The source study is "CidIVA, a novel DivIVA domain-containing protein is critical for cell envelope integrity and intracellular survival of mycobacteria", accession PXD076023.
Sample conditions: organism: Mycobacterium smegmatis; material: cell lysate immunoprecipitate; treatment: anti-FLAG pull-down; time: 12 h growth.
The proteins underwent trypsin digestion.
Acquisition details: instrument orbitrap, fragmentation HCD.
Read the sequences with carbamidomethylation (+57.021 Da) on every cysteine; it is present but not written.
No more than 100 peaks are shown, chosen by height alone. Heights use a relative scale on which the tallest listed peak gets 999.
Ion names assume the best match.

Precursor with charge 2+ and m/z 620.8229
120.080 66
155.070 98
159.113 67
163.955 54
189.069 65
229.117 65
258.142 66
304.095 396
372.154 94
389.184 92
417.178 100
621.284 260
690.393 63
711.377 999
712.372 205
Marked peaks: 711.377 = y7, 189.069 = b2, 304.095 = b3, 417.178 = b4, 389.184 = a4, 229.117 = internal DL
What it could be:
#1 GMDLLPGPEVGR (prob. 90%)
PTMs: none | Molecular formula: C53H89N15O17S | Calculated monoisotopic mass: 1239.6282 Da | Mass error: +2.5 ppm | Backbone bonds with an ion: 4 of 11 | Residues whose order the peaks leave open: G1-M2, P6-R12